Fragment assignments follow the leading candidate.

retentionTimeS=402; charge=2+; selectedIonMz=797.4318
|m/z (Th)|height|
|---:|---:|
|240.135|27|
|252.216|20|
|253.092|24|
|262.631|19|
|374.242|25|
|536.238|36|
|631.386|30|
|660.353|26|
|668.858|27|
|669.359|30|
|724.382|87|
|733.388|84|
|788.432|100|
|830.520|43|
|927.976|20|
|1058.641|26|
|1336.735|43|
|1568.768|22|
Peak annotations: 240.135 b2-H2O; 374.242 y3; 536.238 b4; 631.386 y5; 660.353 b11²⁺; 668.858 y11²⁺; 669.359 y11²⁺ M+1; 724.382 b12²⁺; 733.388 y12²⁺; 788.432 p-H2O²⁺; 830.520 y7; 1058.641 y9; 1336.735 y11
Shortlist:
1. KEYDEVAKKEVQK, 99%
Calculated monoisotopic mass: 1592.8410 Da
Error: +5.1 ppm
Explained intensity: 85%
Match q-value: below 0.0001

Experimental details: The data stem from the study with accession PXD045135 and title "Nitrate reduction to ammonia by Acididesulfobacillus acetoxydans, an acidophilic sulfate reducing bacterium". Sample species: Acididesulfobacillus acetoxydans. The sample: strain: DSM 29876; material: cells; medium: anoxic basal medium with glycerol and yeast extract; time: mid-exponential phase; treatment: nitrate as electron acceptor (20 mM nitrate). Protease for the digest: trypsin. Run on Orbitrap Exploris 480, fragmented with HCD.